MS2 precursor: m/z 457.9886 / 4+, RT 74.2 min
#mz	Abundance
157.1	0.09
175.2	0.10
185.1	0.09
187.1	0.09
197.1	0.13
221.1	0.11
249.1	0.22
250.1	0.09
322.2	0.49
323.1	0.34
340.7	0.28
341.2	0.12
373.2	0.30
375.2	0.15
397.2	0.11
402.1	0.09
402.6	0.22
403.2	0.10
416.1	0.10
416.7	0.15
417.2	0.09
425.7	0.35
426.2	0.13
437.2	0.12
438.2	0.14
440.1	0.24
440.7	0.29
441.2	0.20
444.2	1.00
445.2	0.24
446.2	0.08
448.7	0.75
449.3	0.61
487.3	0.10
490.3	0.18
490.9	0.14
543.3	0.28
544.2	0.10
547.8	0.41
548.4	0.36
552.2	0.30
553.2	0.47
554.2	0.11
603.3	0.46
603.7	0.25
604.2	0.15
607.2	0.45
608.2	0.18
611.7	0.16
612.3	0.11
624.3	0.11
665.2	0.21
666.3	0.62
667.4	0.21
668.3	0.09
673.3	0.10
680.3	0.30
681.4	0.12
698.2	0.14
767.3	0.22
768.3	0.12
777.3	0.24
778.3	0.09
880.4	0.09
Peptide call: RTDAYQDVSIHGTLPR
Estimated probability: 99%
Competing matches: nothing close
Chemical formula: C78H125N25O26
Calculated monoisotopic mass: 1827.9228 Da
Intensity explained: 40%
Source protein: Breast cancer anti-estrogen resistance protein 3 homolog (Bcar3, Q9QZK2)
Organism: Mus musculus
Precursor neutral mass: 1827.925 Da
Fragment matches: 444.2 is b4; 448.7 is b12(3+); 607.2 is b5; 547.8 is y10(2+); 425.7 is b7(2+); 680.3 is y6; 373.2 is b3; 440.7 is y8(2+); 543.3 is y5; 445.2 is b4+i; 490.3 is y9(2+); 608.2 is b5+i; 611.7 is y11(2+); 426.2 is b4-18; 681.4 is y6+i; 397.2 is y7(2+); 416.1 is a4; 544.2 is y5+i; 175.2 is y1; 187.1 is b3(2+); 880.4 is y8

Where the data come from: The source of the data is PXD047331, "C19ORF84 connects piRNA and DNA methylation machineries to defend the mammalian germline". In terms of species, the sample is from Mus musculus. Proteolysis: trypsin. Spectra were recorded on Orbitrap Fusion Lumos using HCD fragmentation. Low-resolution MS/MS; allow 0.5 m/z on fragment masses.